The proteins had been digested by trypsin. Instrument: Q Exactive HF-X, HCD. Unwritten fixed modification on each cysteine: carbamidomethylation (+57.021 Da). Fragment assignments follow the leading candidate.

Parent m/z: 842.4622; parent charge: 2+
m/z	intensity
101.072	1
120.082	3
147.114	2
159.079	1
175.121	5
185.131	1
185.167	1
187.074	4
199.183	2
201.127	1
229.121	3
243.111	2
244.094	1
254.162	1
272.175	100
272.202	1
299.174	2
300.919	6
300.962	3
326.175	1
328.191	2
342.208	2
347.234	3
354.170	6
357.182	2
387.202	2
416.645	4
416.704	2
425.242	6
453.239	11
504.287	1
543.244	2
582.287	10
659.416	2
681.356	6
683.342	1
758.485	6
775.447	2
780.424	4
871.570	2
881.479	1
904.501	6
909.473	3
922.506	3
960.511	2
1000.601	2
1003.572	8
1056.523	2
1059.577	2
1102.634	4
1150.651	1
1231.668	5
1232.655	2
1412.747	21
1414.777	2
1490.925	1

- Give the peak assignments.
  101.072: Imm-Q, 120.082: Imm-F, 175.121: y1, 201.127: int. VE-28, 229.121: int. VE, 254.162: y2-18, 272.175: y2, 326.175: a3, 328.191: int. VEV, 342.208: int. ELV, 354.170: b3, 387.202: y3, 425.242: a4, 453.239: b4, 504.287: int. FLKD, 582.287: b5, 681.356: b6, 775.447: y6, 780.424: b7, 904.501: y7, 909.473: b8, 1003.572: y8, 1056.523: b9, 1102.634: y9, 1231.668: y10, 1412.747: b12

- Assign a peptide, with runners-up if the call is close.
  * [Gln->pyro-Glu]-QELVEVVEFLKDPR (very high, 99%)

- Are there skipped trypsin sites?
  The count is 1, after K11.

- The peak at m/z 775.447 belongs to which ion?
  The m/z 775.447 peak is y6, meaning the last 6 residues (FLKDPR), charge 1+.